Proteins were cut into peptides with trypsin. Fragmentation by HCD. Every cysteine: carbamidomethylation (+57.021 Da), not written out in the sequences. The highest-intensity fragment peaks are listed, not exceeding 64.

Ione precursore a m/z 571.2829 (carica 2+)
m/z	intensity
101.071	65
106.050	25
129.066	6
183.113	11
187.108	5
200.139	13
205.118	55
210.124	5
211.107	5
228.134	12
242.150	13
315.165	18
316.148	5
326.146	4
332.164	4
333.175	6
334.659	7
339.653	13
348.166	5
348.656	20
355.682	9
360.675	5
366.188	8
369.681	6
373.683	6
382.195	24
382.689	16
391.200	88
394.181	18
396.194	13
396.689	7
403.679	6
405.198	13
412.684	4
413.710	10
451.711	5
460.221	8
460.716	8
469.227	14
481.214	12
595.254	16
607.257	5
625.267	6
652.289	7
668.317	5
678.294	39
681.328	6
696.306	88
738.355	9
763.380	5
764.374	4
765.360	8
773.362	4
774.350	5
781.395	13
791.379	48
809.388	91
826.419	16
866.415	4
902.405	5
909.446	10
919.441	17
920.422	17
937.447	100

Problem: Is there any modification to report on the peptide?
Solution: No.

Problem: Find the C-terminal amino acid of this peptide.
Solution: That is serine (S).

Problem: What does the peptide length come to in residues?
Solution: It contains 12 residues.

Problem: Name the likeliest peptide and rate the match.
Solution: AGAGHSNTLQVS
ID confidence: confident
Other possibilities: none found

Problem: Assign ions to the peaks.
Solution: 937.45 b10, 809.39 b9, 696.31 b8, 101.07 a2, 205.12 y2, 791.38 b9-H2O, 678.29 b8-H2O, 106.05 y1, 348.66 b8++, 315.17 y3-H2O, 394.18 b5, 920.42 b10-NH3, 919.44 b10-H2O, 595.25 b7, 469.23 b10++, 781.40 a9, 242.15 int LQ, 200.14 int QV-CO, 396.19 b9-H2O++, 405.20 b9++, 339.65 b8-H2O++, 481.21 b6, 228.13 int QV, 909.45 a10, 460.72 b10-NH3++, 460.22 b10-H2O++, 366.19 a5, 396.69 b9-NH3++, 129.07 b2, 333.18 y3, 316.15 y3-NH3, 187.11 y2-H2O

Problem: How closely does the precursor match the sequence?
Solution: Error -1.0 ppm vs. calculated m/z 571.2835.